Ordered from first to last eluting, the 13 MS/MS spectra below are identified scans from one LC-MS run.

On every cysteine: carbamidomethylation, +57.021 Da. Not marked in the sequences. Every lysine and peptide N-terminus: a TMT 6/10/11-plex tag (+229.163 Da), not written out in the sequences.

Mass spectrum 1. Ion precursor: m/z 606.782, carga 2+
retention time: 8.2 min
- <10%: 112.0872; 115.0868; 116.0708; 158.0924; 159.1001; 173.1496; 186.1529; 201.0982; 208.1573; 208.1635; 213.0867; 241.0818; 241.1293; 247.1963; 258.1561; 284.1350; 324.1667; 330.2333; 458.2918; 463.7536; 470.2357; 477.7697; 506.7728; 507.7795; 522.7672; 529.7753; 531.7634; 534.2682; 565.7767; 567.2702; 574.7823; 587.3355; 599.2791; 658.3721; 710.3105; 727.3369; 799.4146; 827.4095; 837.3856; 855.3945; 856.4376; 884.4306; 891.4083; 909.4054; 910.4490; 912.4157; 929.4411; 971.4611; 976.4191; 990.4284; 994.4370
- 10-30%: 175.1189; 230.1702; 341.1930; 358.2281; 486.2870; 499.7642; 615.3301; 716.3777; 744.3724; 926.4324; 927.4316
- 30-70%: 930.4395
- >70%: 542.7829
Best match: QQEEM[+15.9949]M[+15.9949]R (confidence 0.99)
PTMs: oxidation on M5 and oxidation on M6
Matched intensity: 34%
Cleavages seen: 6 of 6
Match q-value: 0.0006
Organism: Homo sapiens
Stretches of unproven order: none
Identified fragments: y1 at 175.1189 | b1 at 358.2281 | b2 at 486.2870 | b3 at 615.3301 | b4 at 744.3724 | b5 at 891.4083 | y1-NH3 at 158.0924 | y2-CH4SO at 258.1561 | b5-CH4SO at 827.4095 | a1 at 330.2333 | a2 at 458.2918 | a3 at 587.3355 | a4 at 716.3777 | precursor-CH4SO²⁺ at 574.7823 | imm. R-NH3 at 112.0872 | cleaved tag at 230.1702

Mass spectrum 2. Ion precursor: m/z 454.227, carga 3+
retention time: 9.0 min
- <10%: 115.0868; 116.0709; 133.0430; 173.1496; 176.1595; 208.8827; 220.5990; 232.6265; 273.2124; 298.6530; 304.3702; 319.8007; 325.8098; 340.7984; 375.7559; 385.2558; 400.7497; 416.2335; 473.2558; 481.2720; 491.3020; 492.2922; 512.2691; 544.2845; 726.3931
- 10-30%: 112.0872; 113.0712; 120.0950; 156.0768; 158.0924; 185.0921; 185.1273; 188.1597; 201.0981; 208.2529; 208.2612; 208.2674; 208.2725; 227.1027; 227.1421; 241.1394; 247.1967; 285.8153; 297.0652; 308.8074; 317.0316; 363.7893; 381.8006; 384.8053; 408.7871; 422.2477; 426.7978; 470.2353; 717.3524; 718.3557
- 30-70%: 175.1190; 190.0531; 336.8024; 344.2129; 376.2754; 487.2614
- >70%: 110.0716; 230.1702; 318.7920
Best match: NHDNCDK (confidence 0.95)
PTMs: only the fixed ones
Matched intensity: 27%
Cleavages seen: 5 of 6
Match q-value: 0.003
Organism: Homo sapiens
Stretches of unproven order: N4-C5
Identified fragments: y1 at 376.2754 | y2 at 491.3020 | b1 at 344.2129 | b2 at 481.2720 | b2²⁺ at 241.1394 | b3²⁺ at 298.6530 | b2-NH3²⁺ at 232.6265 | imm. H at 110.0716 | imm. C(cam) at 133.0430 | cleaved tag at 230.1702

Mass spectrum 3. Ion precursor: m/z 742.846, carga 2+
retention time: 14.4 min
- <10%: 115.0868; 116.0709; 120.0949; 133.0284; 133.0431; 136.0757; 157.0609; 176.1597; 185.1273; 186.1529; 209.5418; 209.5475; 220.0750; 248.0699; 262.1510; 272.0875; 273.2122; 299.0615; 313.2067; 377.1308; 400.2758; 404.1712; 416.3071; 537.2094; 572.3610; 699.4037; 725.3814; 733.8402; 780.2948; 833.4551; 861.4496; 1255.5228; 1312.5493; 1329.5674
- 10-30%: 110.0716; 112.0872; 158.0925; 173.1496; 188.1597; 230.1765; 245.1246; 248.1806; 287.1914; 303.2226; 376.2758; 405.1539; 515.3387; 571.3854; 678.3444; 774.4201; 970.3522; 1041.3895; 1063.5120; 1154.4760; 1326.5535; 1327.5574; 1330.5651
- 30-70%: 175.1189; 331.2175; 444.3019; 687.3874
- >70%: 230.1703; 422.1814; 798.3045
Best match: TLAGDSSSDCSR (confidence 0.99)
PTMs: only the fixed ones
Matched intensity: 69%
Cleavages seen: 11 of 11
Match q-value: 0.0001
Organism: Homo sapiens
Stretches of unproven order: none
Identified fragments: y1 at 175.1189 | y2 at 262.1510 | y3 at 422.1814 | y4 at 537.2094 | y7 at 798.3045 | y9 at 970.3522 | y10 at 1041.3895 | y11 at 1154.4760 | b1 at 331.2175 | b2 at 444.3019 | b3 at 515.3387 | b4 at 572.3610 | b5 at 687.3874 | b6 at 774.4201 | b7 at 861.4496 | b9 at 1063.5120 | y1-NH3 at 158.0925 | y2-NH3 at 245.1246 | y3-H2O at 404.1712 | y3-NH3 at 405.1539 | y7-H2O at 780.2948 | a1 at 303.2226 | a2 at 416.3071 | a7 at 833.4551 | precursor-H2O²⁺ at 733.8402 | internal LA at 185.1273 | internal CS-CO at 220.0750 | internal CS at 248.0699 | internal DSSS at 377.1308 | imm. R-NH3 at 112.0872 | imm. C(cam) at 133.0431 | cleaved tag at 230.1703

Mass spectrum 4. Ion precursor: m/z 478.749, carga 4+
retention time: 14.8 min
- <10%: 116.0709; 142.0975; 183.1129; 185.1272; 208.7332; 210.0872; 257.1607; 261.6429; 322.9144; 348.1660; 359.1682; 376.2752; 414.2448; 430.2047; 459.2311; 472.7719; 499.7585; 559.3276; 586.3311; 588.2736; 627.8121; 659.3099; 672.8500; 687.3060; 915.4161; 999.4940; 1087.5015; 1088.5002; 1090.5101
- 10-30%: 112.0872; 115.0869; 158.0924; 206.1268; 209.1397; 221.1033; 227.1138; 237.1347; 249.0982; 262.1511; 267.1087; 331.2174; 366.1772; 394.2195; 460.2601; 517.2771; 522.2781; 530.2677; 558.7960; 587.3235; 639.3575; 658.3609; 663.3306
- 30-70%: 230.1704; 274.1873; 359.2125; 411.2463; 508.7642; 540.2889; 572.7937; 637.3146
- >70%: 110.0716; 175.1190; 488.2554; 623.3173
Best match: EEVASRDQEVEHVR (confidence 0.99)
PTMs: only the fixed ones
Matched intensity: 76%
Cleavages seen: 11 of 13
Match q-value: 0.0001
Organism: Homo sapiens
Stretches of unproven order: S5-D7
Identified fragments: y1 at 175.1190 | y2 at 274.1873 | y3 at 411.2463 | y3²⁺ at 206.1268 | y4 at 540.2889 | y5 at 639.3575 | y10²⁺ at 627.8121 | y11²⁺ at 663.3306 | b1 at 359.2125 | b2 at 488.2554 | b3 at 587.3235 | b4 at 658.3609 | b7²⁺ at 508.7642 | b8²⁺ at 572.7937 | b9²⁺ at 637.3146 | y1-NH3 at 158.0924 | y2-NH3 at 257.1607 | y3-NH3 at 394.2195 | y4-H2O at 522.2781 | y4-H2O²⁺ at 261.6429 | b7-NH3 at 999.4940 | b7-H2O²⁺ at 499.7585 | a1 at 331.2174 | a2 at 460.2601 | a3 at 559.3276 | internal HV-CO at 209.1397 | internal HV at 237.1347 | internal EH-H2O at 249.0982 | internal EH at 267.1087 | internal VEH-H2O at 348.1660 | internal SRD at 359.1682 | internal VEH at 366.1772 | internal VASR at 414.2448 | internal ASRD at 430.2047 | imm. H at 110.0716 | imm. R-NH3 at 112.0872 | cleaved tag at 230.1704

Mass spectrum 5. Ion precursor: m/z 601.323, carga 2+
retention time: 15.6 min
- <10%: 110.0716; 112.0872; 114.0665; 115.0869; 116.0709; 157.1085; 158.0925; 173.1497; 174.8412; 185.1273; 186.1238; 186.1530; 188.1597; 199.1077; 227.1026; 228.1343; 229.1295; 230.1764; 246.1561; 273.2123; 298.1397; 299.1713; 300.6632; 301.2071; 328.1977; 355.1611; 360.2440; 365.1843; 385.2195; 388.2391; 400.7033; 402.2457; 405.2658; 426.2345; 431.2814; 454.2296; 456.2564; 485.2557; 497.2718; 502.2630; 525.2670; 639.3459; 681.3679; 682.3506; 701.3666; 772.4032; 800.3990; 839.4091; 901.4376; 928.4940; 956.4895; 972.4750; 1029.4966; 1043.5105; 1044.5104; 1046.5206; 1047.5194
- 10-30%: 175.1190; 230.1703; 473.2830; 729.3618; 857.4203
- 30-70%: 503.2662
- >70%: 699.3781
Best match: ASDPEAGVAR (confidence 0.99)
PTMs: only the fixed ones
Matched intensity: 83%
Cleavages seen: 8 of 9
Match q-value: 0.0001
Organism: Homo sapiens
Stretches of unproven order: P4-E5
Identified fragments: y1 at 175.1190 | y2 at 246.1561 | y4 at 402.2457 | y5 at 473.2830 | y7 at 699.3781 | y9 at 901.4376 | b1 at 301.2071 | b2 at 388.2391 | b3 at 503.2662 | b5 at 729.3618 | b6 at 800.3990 | b7 at 857.4203 | b8 at 956.4895 | y1-H2O at 157.1085 | y1-NH3 at 158.0925 | y2-NH3 at 229.1295 | y3-NH3 at 328.1977 | y4-NH3 at 385.2195 | y5-NH3 at 456.2564 | y7-H2O at 681.3679 | y7-NH3 at 682.3506 | b3-H2O at 485.2557 | b7-H2O at 839.4091 | a1 at 273.2123 | a2 at 360.2440 | a5 at 701.3666 | a6 at 772.4032 | a8 at 928.4940 | internal PE-CO at 199.1077 | internal PE at 227.1026 | internal AGV at 228.1343 | internal PEA at 298.1397 | internal AGVA at 299.1713 | internal PEAG at 355.1611 | internal PEAGV at 454.2296 | internal PEAGVA at 525.2670 | imm. R-NH3 at 112.0872 | cleaved tag at 230.1703

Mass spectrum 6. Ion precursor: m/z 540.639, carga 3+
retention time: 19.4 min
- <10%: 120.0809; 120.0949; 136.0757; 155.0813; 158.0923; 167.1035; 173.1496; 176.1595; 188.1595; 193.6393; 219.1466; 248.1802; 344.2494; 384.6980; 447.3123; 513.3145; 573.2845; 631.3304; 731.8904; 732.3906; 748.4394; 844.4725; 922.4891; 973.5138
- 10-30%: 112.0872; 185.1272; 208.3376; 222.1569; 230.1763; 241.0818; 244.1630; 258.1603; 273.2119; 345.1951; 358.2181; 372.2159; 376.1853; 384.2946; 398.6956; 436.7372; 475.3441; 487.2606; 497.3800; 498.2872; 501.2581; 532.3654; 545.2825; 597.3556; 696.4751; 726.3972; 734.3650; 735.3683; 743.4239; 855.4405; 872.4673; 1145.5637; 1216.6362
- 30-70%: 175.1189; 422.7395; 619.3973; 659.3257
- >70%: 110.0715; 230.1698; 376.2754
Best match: REVEEESGVK (confidence 0.99)
PTMs: only the fixed ones
Matched intensity: 46%
Cleavages seen: 8 of 9
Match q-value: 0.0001
Organism: Homo sapiens
Stretches of unproven order: V3-E4
Identified fragments: y1 at 376.2754 | y2 at 475.3441 | y3 at 532.3654 | y4 at 619.3973 | y5 at 748.4394 | b1²⁺ at 193.6393 | b2²⁺ at 258.1603 | b4 at 743.4239 | b4²⁺ at 372.2159 | b5 at 872.4673 | b5²⁺ at 436.7372 | b6²⁺ at 501.2581 | b8 at 1145.5637 | b8²⁺ at 573.2845 | y9-H2O at 1216.6362 | b2-NH3 at 498.2872 | b3-NH3 at 597.3556 | b4-NH3 at 726.3972 | b5-NH3 at 855.4405 | a5 at 844.4725 | imm. R-NH3 at 112.0872 | cleaved tag at 230.1698

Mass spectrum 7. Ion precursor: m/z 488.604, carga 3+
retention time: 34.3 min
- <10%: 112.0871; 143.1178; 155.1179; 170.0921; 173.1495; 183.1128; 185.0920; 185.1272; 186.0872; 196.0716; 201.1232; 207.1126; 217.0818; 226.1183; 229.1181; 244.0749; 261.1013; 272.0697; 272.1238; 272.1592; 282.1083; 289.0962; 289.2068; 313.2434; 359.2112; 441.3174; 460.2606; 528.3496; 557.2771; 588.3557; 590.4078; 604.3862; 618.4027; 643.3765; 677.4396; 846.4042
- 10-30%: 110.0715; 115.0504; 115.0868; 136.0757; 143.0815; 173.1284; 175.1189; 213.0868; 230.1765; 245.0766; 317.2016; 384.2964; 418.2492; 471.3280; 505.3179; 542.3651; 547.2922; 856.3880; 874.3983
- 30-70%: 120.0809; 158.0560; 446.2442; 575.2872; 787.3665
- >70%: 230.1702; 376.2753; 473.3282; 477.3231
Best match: SEEPDSITK (confidence 0.99)
PTMs: only the fixed ones
Matched intensity: 47%
Cleavages seen: 7 of 8
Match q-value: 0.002
Organism: Homo sapiens
Stretches of unproven order: P4-D5
Identified fragments: y1 at 376.2753 | y2 at 477.3231 | y3 at 590.4078 | y4 at 677.4396 | b1 at 317.2016 | b2 at 446.2442 | b3 at 575.2872 | b5 at 787.3665 | b6 at 874.3983 | b3-H2O at 557.2771 | b6-H2O at 856.3880 | a1 at 289.2068 | a2 at 418.2492 | a3 at 547.2922 | a6 at 846.4042 | cleaved tag at 230.1702

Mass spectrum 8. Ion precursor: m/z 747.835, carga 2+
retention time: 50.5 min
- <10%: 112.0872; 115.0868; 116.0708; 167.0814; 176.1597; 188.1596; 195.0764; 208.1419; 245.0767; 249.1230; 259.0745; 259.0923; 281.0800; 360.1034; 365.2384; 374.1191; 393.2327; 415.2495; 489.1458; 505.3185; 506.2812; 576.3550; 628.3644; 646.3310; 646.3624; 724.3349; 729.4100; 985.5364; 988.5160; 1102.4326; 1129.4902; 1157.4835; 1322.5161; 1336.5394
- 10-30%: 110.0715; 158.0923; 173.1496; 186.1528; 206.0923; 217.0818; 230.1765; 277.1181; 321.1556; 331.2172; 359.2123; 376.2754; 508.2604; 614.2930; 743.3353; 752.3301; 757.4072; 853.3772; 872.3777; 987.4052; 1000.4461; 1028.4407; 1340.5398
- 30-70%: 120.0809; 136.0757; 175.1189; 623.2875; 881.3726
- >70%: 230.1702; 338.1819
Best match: YDDEEFEYR (confidence 0.99)
PTMs: only the fixed ones
Matched intensity: 72%
Cleavages seen: 8 of 8
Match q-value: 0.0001
Organism: Homo sapiens
Stretches of unproven order: none
Identified fragments: y1 at 175.1189 | y2 at 338.1819 | y4 at 614.2930 | y5 at 743.3353 | y6 at 872.3777 | y7 at 987.4052 | y8 at 1102.4326 | b1 at 393.2327 | b2 at 508.2604 | b3 at 623.2875 | b4 at 752.3301 | b5 at 881.3726 | b6 at 1028.4407 | b7 at 1157.4835 | y1-NH3 at 158.0923 | y2-NH3 at 321.1556 | a1 at 365.2384 | a4 at 724.3349 | a5 at 853.3772 | a6 at 1000.4461 | a7 at 1129.4902 | internal DE-CO at 217.0818 | internal DE at 245.0767 | internal EF-CO at 249.1230 | internal EE at 259.0923 | internal EF at 277.1181 | internal DDE at 360.1034 | internal DEE at 374.1191 | internal DDEE at 489.1458 | imm. R-NH3 at 112.0872 | imm. F at 120.0809 | imm. Y at 136.0757 | cleaved tag at 230.1702

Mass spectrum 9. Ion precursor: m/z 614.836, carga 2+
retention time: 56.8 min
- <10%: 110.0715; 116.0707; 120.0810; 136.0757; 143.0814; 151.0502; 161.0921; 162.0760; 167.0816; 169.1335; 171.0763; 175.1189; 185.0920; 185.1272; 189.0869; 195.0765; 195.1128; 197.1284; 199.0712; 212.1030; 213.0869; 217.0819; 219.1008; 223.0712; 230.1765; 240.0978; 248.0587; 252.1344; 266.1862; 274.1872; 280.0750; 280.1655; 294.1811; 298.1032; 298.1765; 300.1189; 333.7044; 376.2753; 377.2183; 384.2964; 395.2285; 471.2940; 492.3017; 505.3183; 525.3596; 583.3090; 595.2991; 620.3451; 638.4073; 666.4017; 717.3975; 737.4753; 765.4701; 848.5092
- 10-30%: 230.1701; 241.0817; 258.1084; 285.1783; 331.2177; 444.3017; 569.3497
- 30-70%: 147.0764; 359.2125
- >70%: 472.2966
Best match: ELPPVTSEQ (confidence 0.99)
PTMs: only the fixed ones
Matched intensity: 67%
Cleavages seen: 6 of 8
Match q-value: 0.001
Organism: Homo sapiens
Stretches of unproven order: T6-E8
Identified fragments: y1 at 147.0764 | b1 at 359.2125 | b2 at 472.2966 | b3 at 569.3497 | b4 at 666.4017 | b5 at 765.4701 | y2-H2O at 258.1084 | b6-H2O at 848.5092 | a1 at 331.2177 | a2 at 444.3017 | a4 at 638.4073 | a5 at 737.4753 | internal TS-CO at 161.0921 | internal PV-CO at 169.1335 | internal TS-H2O at 171.0763 | internal TS at 189.0869 | internal PP at 195.1128 | internal PV at 197.1284 | internal SE-H2O at 199.0712 | internal SE at 217.0819 | internal PVT-H2O at 280.1655 | internal PPV at 294.1811 | internal PVT at 298.1765 | internal PPVT at 395.2285 | cleaved tag at 230.1701

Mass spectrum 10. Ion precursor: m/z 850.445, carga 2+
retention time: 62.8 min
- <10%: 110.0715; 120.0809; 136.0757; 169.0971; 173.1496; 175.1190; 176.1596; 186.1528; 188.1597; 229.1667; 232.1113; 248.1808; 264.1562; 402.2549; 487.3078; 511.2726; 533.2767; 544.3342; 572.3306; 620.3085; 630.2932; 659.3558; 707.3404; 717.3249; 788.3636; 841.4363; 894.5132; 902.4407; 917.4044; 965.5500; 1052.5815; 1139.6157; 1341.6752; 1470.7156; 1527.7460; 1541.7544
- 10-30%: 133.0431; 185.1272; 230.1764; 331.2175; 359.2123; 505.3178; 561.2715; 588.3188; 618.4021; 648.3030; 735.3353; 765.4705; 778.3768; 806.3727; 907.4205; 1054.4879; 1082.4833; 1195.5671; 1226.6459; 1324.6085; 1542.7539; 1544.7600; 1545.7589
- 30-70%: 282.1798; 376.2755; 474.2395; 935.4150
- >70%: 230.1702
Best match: EDSSSAEFLEK (confidence 0.99)
PTMs: only the fixed ones
Matched intensity: 68%
Cleavages seen: 10 of 10
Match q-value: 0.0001
Organism: Homo sapiens
Stretches of unproven order: none
Identified fragments: y1 at 376.2755 | y2 at 505.3178 | y3 at 618.4021 | y4 at 765.4705 | y5 at 894.5132 | y6 at 965.5500 | y7 at 1052.5815 | y8 at 1139.6157 | y9 at 1226.6459 | y10 at 1341.6752 | b1 at 359.2123 | b2 at 474.2395 | b3 at 561.2715 | b4 at 648.3030 | b5 at 735.3353 | b6 at 806.3727 | b7 at 935.4150 | b8 at 1082.4833 | b9 at 1195.5671 | b10 at 1324.6085 | y2-H2O at 487.3078 | b4-H2O at 630.2932 | b5-H2O at 717.3249 | b6-H2O at 788.3636 | b7-H2O at 917.4044 | a1 at 331.2175 | a3 at 533.2767 | a4 at 620.3085 | a5 at 707.3404 | a6 at 778.3768 | a7 at 907.4205 | a8 at 1054.4879 | precursor-H2O²⁺ at 841.4363 | imm. F at 120.0809 | cleaved tag at 230.1702

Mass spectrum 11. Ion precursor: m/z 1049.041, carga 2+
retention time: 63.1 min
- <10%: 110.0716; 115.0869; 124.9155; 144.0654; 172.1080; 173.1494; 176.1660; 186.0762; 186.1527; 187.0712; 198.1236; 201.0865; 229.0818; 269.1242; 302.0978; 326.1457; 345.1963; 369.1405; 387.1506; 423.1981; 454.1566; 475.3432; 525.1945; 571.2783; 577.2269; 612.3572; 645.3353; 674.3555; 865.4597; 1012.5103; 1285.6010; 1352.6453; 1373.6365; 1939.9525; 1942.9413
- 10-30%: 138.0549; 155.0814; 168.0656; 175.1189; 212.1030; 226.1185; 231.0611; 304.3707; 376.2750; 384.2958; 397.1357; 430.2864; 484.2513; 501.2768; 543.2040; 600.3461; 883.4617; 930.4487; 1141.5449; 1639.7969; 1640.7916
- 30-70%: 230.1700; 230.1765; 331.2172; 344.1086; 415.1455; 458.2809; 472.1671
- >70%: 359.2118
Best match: EVPGLSGSEEPGEVPQTR (confidence 0.99)
PTMs: only the fixed ones
Matched intensity: 45%
Cleavages seen: 10 of 17
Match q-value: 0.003
Organism: Homo sapiens
Stretches of unproven order: P3-G4, L5-S6, G7-S8, P11-E13, P15-T17
Identified fragments: y1 at 175.1189 | y4 at 501.2768 | y5 at 600.3461 | y8 at 883.4617 | y9 at 1012.5103 | y10 at 1141.5449 | y10²⁺ at 571.2783 | y12 at 1285.6010 | y16 at 1639.7969 | b1 at 359.2118 | b2 at 458.2809 | b4 at 612.3572 | y4-NH3 at 484.2513 | y8-H2O at 865.4597 | a1 at 331.2172 | a2 at 430.2864 | cleaved tag at 230.1700 | y16+i at 1640.7916

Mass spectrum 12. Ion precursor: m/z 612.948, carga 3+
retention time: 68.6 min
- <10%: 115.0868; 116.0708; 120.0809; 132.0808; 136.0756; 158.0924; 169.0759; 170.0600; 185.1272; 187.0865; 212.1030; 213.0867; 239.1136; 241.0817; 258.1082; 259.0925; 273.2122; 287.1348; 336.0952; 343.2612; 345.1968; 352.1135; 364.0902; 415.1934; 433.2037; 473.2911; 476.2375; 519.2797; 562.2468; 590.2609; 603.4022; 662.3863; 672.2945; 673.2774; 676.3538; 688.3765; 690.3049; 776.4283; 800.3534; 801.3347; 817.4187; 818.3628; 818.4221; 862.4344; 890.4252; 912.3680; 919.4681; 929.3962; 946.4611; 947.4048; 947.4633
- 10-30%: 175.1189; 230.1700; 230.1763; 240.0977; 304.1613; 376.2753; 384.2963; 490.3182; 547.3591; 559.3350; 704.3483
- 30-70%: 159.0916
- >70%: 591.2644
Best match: DMDLWEQQEEER (confidence 0.99)
PTMs: only the fixed ones
Matched intensity: 63%
Cleavages seen: 11 of 11
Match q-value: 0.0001
Organism: Homo sapiens
Stretches of unproven order: none
Identified fragments: y1 at 175.1189 | y2 at 304.1613 | y3 at 433.2037 | y4 at 562.2468 | y5 at 690.3049 | y6 at 818.3628 | y7 at 947.4048 | b1 at 345.1968 | b2 at 476.2375 | b3 at 591.2644 | b4 at 704.3483 | b5 at 890.4252 | y1-NH3 at 158.0924 | y2-NH3 at 287.1348 | y3-H2O at 415.1934 | y5-H2O at 672.2945 | y5-NH3 at 673.2774 | y6-H2O at 800.3534 | y6-NH3 at 801.3347 | y7-H2O at 929.3962 | a4 at 676.3538 | a5 at 862.4344 | internal EQ-H2O at 240.0977 | internal EE-H2O at 241.0817 | internal EQ at 258.1082 | internal EE at 259.0925 | imm. W at 159.0916 | cleaved tag at 230.1700

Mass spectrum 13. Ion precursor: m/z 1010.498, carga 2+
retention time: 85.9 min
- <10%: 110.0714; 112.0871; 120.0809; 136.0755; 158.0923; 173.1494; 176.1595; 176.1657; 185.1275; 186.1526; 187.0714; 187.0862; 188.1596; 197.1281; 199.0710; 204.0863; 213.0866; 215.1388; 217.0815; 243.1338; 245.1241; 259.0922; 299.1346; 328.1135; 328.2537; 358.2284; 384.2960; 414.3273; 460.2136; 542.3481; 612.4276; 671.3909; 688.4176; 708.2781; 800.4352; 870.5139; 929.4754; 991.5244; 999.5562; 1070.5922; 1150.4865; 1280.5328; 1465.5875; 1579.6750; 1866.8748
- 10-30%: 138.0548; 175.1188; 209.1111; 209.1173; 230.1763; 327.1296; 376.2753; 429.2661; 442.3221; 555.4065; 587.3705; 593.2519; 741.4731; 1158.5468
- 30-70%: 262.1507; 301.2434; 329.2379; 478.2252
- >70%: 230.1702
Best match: VLLGEEEALEDDSESR (confidence 0.99)
PTMs: only the fixed ones
Matched intensity: 61%
Cleavages seen: 13 of 15
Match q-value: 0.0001
Organism: Homo sapiens
Stretches of unproven order: L9-E10, S13-E14
Identified fragments: y1 at 175.1188 | y2 at 262.1507 | y4 at 478.2252 | y5 at 593.2519 | y6 at 708.2781 | y10 at 1150.4865 | y13 at 1465.5875 | b1 at 329.2379 | b2 at 442.3221 | b3 at 555.4065 | b4 at 612.4276 | b5 at 741.4731 | b6 at 870.5139 | b7 at 999.5562 | b8 at 1070.5922 | y1-NH3 at 158.0923 | y2-NH3 at 245.1241 | y4-H2O at 460.2136 | a1 at 301.2434 | a2 at 414.3273 | internal AL at 185.1275 | internal GE at 187.0714 | internal SE-H2O at 199.0710 | internal LE-CO at 215.1388 | internal SE at 217.0815 | internal LE at 243.1338 | internal EE at 259.0922 | imm. R-NH3 at 112.0871 | cleaved tag at 230.1702

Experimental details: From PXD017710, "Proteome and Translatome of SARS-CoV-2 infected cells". Organism of origin: Homo sapiens. Sample details: run type: fraction series; material: cells; fraction: 1. The enzyme used for digestion was trypsin. Spectra were recorded on Q Exactive HF using HCD fragmentation.